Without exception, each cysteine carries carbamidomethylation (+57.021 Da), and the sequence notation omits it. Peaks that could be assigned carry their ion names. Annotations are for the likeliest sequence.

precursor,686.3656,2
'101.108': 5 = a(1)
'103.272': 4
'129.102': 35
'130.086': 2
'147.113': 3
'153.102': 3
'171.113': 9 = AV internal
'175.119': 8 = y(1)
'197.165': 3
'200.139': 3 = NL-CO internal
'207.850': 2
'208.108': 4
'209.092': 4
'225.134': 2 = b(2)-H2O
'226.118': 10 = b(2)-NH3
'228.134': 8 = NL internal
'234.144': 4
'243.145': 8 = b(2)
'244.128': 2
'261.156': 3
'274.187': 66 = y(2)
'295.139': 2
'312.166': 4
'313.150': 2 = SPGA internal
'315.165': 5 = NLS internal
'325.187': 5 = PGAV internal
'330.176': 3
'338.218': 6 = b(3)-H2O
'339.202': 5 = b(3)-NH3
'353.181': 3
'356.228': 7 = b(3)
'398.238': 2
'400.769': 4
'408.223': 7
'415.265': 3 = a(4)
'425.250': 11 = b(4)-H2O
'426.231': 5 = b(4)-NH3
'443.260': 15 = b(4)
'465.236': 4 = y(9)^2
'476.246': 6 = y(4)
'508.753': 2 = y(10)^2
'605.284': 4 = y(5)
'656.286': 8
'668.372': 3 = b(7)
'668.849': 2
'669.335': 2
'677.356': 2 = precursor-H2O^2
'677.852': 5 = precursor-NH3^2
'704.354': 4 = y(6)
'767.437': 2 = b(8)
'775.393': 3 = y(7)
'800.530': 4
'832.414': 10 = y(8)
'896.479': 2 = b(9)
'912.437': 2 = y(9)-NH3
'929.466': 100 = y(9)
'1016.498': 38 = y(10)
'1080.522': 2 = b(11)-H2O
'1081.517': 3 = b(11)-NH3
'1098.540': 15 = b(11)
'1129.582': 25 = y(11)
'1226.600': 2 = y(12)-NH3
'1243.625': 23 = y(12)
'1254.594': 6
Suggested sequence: KNLSPGAVESDVR (0.99)
Modified residues: none; Molecular formula: C57H98N18O21; Calculated monoisotopic mass: 1370.7154 Da; Matched intensity: 79%; Neutral mass: 1370.717 Da; Order not shown by the fragments: S10-D11

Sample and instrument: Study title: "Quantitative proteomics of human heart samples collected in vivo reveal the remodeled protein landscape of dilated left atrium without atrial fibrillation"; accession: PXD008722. In terms of species, the sample is from Homo sapiens. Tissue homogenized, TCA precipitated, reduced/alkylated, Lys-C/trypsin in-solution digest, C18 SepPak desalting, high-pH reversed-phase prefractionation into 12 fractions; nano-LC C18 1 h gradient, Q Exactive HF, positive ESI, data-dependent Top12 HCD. Experimental condition: material: right atrium biopsy; clinical group: mitral valve regurgitation; fraction: 3. The digestion used trypsin. The fragmentation method was HCD.